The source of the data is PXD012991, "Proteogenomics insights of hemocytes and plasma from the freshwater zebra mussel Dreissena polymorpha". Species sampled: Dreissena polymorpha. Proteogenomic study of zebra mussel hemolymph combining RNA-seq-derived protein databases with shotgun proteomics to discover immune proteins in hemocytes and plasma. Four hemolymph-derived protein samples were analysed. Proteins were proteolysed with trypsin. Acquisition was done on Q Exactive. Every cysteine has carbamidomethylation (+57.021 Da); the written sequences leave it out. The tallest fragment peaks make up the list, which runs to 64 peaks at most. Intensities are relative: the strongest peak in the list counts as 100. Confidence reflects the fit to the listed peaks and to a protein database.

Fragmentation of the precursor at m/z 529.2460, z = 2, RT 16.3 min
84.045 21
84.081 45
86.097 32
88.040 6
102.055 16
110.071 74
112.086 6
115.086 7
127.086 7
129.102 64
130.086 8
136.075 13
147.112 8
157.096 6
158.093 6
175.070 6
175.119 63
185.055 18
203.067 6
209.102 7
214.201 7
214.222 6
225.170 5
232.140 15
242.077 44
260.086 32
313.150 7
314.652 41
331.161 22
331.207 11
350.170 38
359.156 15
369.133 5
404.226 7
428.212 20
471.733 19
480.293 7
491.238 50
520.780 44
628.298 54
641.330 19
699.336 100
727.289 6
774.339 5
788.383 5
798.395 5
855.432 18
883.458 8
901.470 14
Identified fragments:
  175.12 y1
  232.14 y2
  331.21 y3
  491.24 y4
  628.30 y5
  314.65 y5++
  699.34 y6
  350.17 y6++
  798.40 y7
  855.43 y8
  428.21 y8++
  471.73 y9++
  203.07 b2
  260.09 b3
  359.16 b4
  727.29 b7
  158.09 y1-NH3
  185.06 b2-H2O
  242.08 b3-H2O
  88.04 a1
  175.07 a2
  331.16 a4
  129.10 int GV-CO
  157.10 int GV
  209.10 int AH
  369.13 int AHC
  110.07 immonium H
  112.09 immonium R-NH3
Best candidate: DSGVAHCVGR
Assignment confidence: 99%
Also possible: none found
Precursor mass error: +0.3 ppm
Intensity explained: 72%
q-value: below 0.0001
Protein match: Uncharacterized protein (DPMN_118369, A0A9D4JLL8)
Location: 133-142
Precursor neutral mass: 1056.477 Da